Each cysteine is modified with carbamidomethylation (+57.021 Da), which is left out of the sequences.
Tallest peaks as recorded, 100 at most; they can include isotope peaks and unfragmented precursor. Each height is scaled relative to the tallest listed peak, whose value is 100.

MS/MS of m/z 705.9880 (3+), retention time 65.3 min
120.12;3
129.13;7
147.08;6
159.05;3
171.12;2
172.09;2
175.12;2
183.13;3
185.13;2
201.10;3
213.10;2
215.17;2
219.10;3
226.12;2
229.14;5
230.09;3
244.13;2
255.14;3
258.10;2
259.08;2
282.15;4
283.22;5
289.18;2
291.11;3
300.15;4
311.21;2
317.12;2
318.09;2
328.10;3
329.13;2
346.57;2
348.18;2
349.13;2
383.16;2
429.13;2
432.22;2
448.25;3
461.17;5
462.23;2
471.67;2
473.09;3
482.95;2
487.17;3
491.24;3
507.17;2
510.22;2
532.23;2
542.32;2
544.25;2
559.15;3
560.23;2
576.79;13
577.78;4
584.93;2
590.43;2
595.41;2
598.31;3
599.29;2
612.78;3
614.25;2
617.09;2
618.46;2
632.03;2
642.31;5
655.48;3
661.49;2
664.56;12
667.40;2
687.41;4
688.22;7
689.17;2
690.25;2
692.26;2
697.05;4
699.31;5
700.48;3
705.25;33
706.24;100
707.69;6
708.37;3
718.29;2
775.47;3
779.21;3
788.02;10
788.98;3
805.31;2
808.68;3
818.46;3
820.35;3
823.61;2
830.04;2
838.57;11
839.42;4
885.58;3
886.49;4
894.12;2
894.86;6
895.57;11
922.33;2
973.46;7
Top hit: GNGVITCSPDETWTHTNAR
Assignment confidence: 0.99
Chemical formula: C87H134N28O32S
Monoisotopic mass: 2114.9440 Da
Precursor mass error: -0.8 ppm
Bonds covered: 12 of 18
From protein: Sushi, von Willebrand factor type A, EGF and pentraxin domain-containing protein 1 (Svep1, A2AVA0)
Taxon: Mus musculus
Neutral mass: 2114.942 Da
Order not shown by the fragments: N2-G3, C7-S8, D10-T12, T16-A18
Peak identities: 159.05 W immonium, 175.12 y1, 201.10 a3, 229.14 b3, 328.10 b4, 461.17 y4, 462.23 y4 isotope, 542.32 b6, 598.31 y5, 664.56 y11++, 687.41 y18+++, 699.31 y6, 788.02 y13++, 838.57 y14++, 885.58 y7, 886.49 b9, 894.86 y15++

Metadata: Organism: Mus musculus. Experimental condition: material: foetal testis; time: embryonic day 16.5; genotype: wild type; treatment: benzonase; extract: anti-HA immunoprecipitation. Cleaved with trypsin. Acquired on Orbitrap Fusion Lumos with HCD. Expect fragment mass errors of up to 0.5 m/z.